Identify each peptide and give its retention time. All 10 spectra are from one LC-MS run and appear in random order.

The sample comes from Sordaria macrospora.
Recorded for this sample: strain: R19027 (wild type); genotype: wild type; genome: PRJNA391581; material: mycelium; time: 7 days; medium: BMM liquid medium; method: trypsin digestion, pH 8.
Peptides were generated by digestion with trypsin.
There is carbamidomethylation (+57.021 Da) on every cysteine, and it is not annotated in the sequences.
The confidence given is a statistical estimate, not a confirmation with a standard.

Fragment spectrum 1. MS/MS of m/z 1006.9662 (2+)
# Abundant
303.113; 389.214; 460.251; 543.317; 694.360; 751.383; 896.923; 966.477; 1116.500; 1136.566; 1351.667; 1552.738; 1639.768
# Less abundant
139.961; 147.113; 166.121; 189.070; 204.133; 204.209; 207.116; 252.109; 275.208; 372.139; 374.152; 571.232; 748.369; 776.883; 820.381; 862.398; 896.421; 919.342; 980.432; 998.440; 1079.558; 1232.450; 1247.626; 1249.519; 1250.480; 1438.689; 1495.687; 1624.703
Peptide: GMNASGGSSQGLSQGPHAGQGK, secure
Peak identities: 147.113 [y(1)+], 189.070 [b(2)+], 204.133 [y(2)+], 303.113 [b(3)+], 374.152 [b(4)+], 389.214 [y(4)+], 460.251 [y(5)+], 694.360 [y(7)+], 748.369 [y(16)++], 751.383 [y(8)+], 776.883 [y(17)++], 820.381 [y(18)++], 966.477 [y(10)+], 998.440 [prec-NH3++], 1079.558 [y(11)+], 1136.566 [y(12)+], 1247.626 [y(13)-NH3+], 1351.667 [y(14)+], 1438.689 [y(15)+], 1552.738 [y(17)+], 1624.703 [b(18)+], 1639.768 [y(18)+]
Recorded at 8.6 min

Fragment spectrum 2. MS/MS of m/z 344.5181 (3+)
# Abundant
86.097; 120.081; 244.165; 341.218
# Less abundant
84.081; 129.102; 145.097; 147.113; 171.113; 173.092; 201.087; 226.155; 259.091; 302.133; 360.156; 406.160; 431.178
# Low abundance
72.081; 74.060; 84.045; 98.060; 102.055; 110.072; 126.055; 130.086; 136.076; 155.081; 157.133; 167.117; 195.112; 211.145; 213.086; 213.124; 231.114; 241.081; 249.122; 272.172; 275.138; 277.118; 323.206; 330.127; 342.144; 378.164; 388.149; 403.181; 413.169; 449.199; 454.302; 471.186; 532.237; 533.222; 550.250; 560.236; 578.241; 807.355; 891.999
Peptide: TAEEFLPPK, secure
Peak identities: 74.060 [y(1)++], 84.045 [imm(E-H2O)], 84.081 [imm(K-NH3)], 86.097 [imm(L/I)], 102.055 [imm(E)], 120.081 [imm(F)], 129.102 [y(1)-H2O+], 130.086 [y(1)-NH3+], 145.097 [a(2)+], 147.113 [y(1)+], 155.081 [b(2)-H2O+], 167.117 [internal PP-CO], 171.113 [y(3)++], 173.092 [b(2)+], 195.112 [internal PP], 201.087 [internal AE], 211.145 [internal LP], 226.155 [y(2)-H2O+], 241.081 [internal EE-H2O], 244.165 [y(2)+], 249.122 [internal EF-CO], 259.091 [internal EE], 277.118 [internal EF], 302.133 [b(3)+], 323.206 [y(3)-H2O+], 330.127 [internal AEE], 341.218 [y(3)+], 388.149 [internal EEF-H2O], 403.181 [a(4)+], 406.160 [internal EEF], 413.169 [b(4)-H2O+], 431.178 [b(4)+], 454.302 [y(4)+], 550.250 [a(5)+], 560.236 [b(5)-H2O+], 578.241 [b(5)+]
Recorded at 33.5 min

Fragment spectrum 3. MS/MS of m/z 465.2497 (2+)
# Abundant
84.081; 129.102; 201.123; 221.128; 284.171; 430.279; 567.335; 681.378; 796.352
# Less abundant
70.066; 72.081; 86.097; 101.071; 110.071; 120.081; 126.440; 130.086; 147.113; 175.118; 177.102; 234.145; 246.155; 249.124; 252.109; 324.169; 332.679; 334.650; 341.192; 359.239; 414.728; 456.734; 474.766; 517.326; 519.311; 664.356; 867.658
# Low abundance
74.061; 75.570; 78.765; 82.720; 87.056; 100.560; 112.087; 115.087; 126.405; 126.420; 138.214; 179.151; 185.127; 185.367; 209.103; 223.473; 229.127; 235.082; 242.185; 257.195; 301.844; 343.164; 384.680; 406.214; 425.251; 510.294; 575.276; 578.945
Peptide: TFNHAIAR, secure
Peak identities: 74.061 [a(1)+], 86.097 [imm(L/I)], 87.056 [imm(N)], 110.071 [imm(H)], 112.087 [imm(R-NH3)], 120.081 [imm(F)], 175.118 [y(1)+], 185.127 [internal AI], 209.103 [internal HA], 221.128 [a(2)+], 229.127 [y(2)-NH3+], 246.155 [y(2)+], 249.124 [b(2)+], 252.109 [internal NH], 284.171 [y(5)++], 332.679 [y(6)-NH3++], 341.192 [y(6)++], 359.239 [y(3)+], 406.214 [y(7)-NH3++], 414.728 [y(7)++], 430.279 [y(4)+], 456.734 [prec-NH3++], 567.335 [y(5)+], 664.356 [y(6)-NH3+], 681.378 [y(6)+]
Recorded at 6.0 min

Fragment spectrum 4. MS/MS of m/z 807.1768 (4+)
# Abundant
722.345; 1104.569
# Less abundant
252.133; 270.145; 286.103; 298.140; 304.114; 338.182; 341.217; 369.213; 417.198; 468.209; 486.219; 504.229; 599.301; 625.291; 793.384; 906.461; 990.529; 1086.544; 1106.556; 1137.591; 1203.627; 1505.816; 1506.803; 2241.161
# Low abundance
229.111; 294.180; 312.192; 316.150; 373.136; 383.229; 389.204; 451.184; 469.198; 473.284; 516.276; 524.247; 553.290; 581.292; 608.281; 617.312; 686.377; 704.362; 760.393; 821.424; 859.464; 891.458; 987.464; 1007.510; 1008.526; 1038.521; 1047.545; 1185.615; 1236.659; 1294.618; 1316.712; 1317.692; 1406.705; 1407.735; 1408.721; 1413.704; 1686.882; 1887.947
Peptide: STDISIPTAVFGLIQNDHLVPTLAPTGEYR, secure
Peak identities: 252.133 [internal PTA-H2O], 270.145 [internal PTA], 286.103 [b(3)-H2O+], 294.180 [internal IPT-H2O], 298.140 [internal DIS-H2O], 304.114 [b(3)+], 312.192 [internal IPT], 316.150 [internal DIS], 338.182 [y(2)+], 369.213 [internal PTAV], 383.229 [internal IPTA], 389.204 [a(4)+], 417.198 [b(4)+], 451.184 [internal TGEY], 486.219 [b(5)-H2O+], 504.229 [b(5)+], 524.247 [y(4)+], 599.301 [b(6)-H2O+], 617.312 [b(6)+], 625.291 [y(5)+], 722.345 [y(6)+], 793.384 [y(7)+], 906.461 [y(8)+], 1007.510 [y(9)+], 1047.545 [y(19)++], 1086.544 [y(10)-H2O+], 1104.569 [y(10)+], 1185.615 [y(11)-H2O+], 1203.627 [y(11)+], 1316.712 [y(12)+], 2241.161 [y(20)+]
Recorded at 106.9 min

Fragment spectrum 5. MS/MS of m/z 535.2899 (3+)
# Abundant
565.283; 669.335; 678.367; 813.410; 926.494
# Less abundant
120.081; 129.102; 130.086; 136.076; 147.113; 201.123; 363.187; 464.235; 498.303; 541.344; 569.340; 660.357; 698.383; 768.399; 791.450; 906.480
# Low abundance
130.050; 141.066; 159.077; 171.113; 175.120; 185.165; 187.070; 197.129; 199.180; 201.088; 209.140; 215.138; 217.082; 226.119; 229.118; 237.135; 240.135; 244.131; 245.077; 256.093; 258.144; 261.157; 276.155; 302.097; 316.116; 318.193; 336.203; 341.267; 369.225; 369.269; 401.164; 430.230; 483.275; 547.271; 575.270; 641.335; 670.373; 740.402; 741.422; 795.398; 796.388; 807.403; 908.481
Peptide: RLVEAEDLLTTSEK, secure
Peak identities: 129.102 [y(1)-H2O+], 130.086 [y(1)-NH3+], 147.113 [y(1)+], 197.129 [internal LT-H2O], 201.088 [internal EA], 201.123 [internal VE-CO], 215.138 [internal LT], 217.082 [internal SE], 229.118 [internal VE], 245.077 [internal ED], 258.144 [y(2)-H2O+], 276.155 [y(2)+], 316.116 [internal AED], 341.267 [a(3)+], 363.187 [y(3)+], 464.235 [y(4)+], 498.303 [b(4)+], 541.344 [a(5)+], 547.271 [y(5)-H2O+], 565.283 [y(5)+], 569.340 [b(5)+], 660.357 [y(6)-H2O+], 678.367 [y(6)+], 698.383 [b(6)+], 791.450 [y(7)+], 795.398 [b(7)-H2O+], 796.388 [b(7)-NH3+], 813.410 [b(7)+], 906.480 [y(8)+], 908.481 [b(8)-H2O+], 926.494 [b(8)+]
Recorded at 42.6 min

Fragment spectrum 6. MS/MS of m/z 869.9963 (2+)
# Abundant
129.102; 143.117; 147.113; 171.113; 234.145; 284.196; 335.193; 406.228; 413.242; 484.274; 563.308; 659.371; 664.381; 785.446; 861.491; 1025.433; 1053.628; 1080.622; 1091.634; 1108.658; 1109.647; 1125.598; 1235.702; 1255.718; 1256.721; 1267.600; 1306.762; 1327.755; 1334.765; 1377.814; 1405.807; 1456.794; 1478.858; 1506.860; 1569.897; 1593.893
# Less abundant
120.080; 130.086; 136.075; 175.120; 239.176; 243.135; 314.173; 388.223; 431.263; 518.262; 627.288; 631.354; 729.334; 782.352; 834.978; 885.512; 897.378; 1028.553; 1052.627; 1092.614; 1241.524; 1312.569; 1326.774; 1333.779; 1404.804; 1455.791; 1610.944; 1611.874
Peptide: AVIEAFPRPVPGVATSK, secure
Peak identities: 120.080 [imm(F)], 129.102 [y(1)-H2O+], 130.086 [y(1)-NH3+], 143.117 [a(2)+], 147.113 [y(1)+], 171.113 [b(2)+], 234.145 [y(2)+], 243.135 [internal IE], 284.196 [b(3)+], 314.173 [internal IEA], 335.193 [y(3)+], 388.223 [y(4)-H2O+], 406.228 [y(4)+], 413.242 [b(4)+], 484.274 [b(5)+], 631.354 [b(6)+], 659.371 [y(7)+], 861.491 [prec-NH3++], 1052.627 [a(10)+], 1080.622 [b(10)+], 1091.634 [y(11)-NH3+], 1108.658 [y(11)+], 1255.718 [y(12)+], 1256.721 [y(12)+ 13C], 1326.774 [y(13)+], 1333.779 [b(13)+], 1404.804 [b(14)+], 1455.791 [y(14)+]
Recorded at 49.3 min

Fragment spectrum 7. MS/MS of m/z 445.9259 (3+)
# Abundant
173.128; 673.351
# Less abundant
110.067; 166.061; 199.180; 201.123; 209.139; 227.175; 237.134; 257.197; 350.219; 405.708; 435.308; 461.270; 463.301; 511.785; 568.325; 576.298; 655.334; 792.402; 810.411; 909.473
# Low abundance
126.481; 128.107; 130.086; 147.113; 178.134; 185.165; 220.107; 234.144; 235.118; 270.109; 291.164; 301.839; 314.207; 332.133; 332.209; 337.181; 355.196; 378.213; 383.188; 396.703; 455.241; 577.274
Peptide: SLLLVHPDGLGSK, secure
Peak identities: 130.086 [y(1)-NH3+], 147.113 [y(1)+], 173.128 [a(2)+], 199.180 [internal LL-CO], 201.123 [b(2)+], 209.139 [internal VH-CO], 227.175 [internal LL], 234.144 [y(2)+], 235.118 [internal HP], 237.134 [internal VH], 270.109 [internal PDG], 291.164 [y(3)+], 314.207 [b(3)+], 332.209 [b(6)++], 337.181 [y(7)++], 350.219 [internal LVH], 396.703 [y(8)-H2O++], 405.708 [y(8)++], 455.241 [y(9)++], 461.270 [y(5)+], 463.301 [internal LLVH], 511.785 [y(10)++], 568.325 [y(11)++], 576.298 [y(6)+], 655.334 [y(7)-H2O+], 673.351 [y(7)+], 792.402 [y(8)-H2O+], 810.411 [y(8)+], 909.473 [y(9)+]
Recorded at 45.3 min

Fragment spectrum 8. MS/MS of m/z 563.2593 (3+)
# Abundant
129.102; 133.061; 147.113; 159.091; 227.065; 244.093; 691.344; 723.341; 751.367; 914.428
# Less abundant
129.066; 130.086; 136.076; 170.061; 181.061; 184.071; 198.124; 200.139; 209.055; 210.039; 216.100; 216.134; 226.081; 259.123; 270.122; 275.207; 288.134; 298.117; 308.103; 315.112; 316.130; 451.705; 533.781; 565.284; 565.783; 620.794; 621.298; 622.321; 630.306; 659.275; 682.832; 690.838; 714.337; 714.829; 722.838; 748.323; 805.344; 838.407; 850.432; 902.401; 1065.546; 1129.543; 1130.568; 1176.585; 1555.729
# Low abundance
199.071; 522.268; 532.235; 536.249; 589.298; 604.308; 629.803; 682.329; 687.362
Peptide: DQWESKYEEM(+15.99)AKK, secure
Peak identities: 129.102 [y(1)-H2O+], 130.086 [y(1)-NH3+], 136.076 [imm(Y)], 147.113 [y(1)+], 159.091 [imm(W)], 216.100 [a(2)+], 226.081 [b(2)-H2O+], 227.065 [b(2)-NH3+], 244.093 [b(2)+], 275.207 [y(2)+], 565.284 [y(9)++], 604.308 [y(5)-H2O+], 620.794 [y(10)-H2O++], 622.321 [y(5)+], 629.803 [y(10)++], 687.362 [y(6)-CH4SO+], 690.838 [y(11)-CH4SO++], 722.838 [y(11)++], 751.367 [y(6)+], 850.432 [y(7)-CH4SO+], 914.428 [y(7)+], 1129.543 [y(9)+]
Recorded at 17.5 min

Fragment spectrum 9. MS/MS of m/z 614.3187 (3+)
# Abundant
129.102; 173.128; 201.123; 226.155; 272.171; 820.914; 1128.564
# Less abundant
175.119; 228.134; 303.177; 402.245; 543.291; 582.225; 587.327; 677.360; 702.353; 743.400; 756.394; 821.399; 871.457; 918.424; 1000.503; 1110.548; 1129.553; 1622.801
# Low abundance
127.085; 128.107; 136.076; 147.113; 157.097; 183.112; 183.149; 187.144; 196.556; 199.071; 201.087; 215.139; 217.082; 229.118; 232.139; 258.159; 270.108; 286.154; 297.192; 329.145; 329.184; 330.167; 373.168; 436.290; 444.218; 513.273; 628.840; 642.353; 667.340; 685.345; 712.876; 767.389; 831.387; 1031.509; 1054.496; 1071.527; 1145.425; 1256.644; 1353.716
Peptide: TVESAPKPISEDGQVAGR, secure
Peak identities: 173.128 [a(2)+], 175.119 [y(1)+], 183.112 [b(2)-H2O+], 199.071 [internal ES-H2O], 201.123 [b(2)+], 217.082 [internal ES], 226.155 [internal PK], 228.134 [internal QV], 229.118 [internal VE], 232.139 [y(2)+], 286.154 [y(3)-NH3+], 297.192 [internal APK], 303.177 [y(3)+], 330.167 [b(3)+], 402.245 [y(4)+], 436.290 [internal PKPI], 513.273 [y(5)-NH3+], 587.327 [y(6)+], 677.360 [y(13)++], 702.353 [y(7)+], 712.876 [y(14)++], 756.394 [y(15)++], 820.914 [y(16)++], 831.387 [y(8)+], 918.424 [y(9)+], 1031.509 [y(10)+], 1110.548 [y(11)-H2O+], 1128.564 [y(11)+], 1353.716 [y(13)+], 1622.801 [y(16)-H2O+]
Recorded at 23.1 min

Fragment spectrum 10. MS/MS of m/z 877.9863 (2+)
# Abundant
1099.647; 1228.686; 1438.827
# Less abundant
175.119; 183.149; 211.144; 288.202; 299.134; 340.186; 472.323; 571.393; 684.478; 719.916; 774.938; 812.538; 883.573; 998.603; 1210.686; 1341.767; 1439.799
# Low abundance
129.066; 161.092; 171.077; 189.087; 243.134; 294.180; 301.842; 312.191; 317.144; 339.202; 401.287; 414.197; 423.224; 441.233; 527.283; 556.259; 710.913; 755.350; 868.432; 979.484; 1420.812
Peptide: TSQPIETDAQLVALLR, secure
Peak identities: 161.092 [a(2)+], 171.077 [b(2)-H2O+], 175.119 [y(1)+], 183.149 [internal PI-CO], 189.087 [b(2)+], 211.144 [internal PI], 243.134 [internal IE], 288.202 [y(2)+], 299.134 [b(3)-H2O+], 317.144 [b(3)+], 339.202 [internal QPI], 340.186 [internal PIE], 401.287 [y(3)+], 414.197 [b(4)+], 441.233 [internal PIET], 472.323 [y(4)+], 527.283 [b(5)+], 556.259 [internal PIETD], 571.393 [y(5)+], 684.478 [y(6)+], 710.913 [y(13)-H2O++], 719.916 [y(13)++], 774.938 [y(14)-H2O++], 812.538 [y(7)+], 883.573 [y(8)+], 998.603 [y(9)+], 1099.647 [y(10)+], 1210.686 [y(11)-H2O+], 1228.686 [y(11)+], 1341.767 [y(12)+], 1420.812 [y(13)-H2O+], 1438.827 [y(13)+]
Recorded at 76.9 min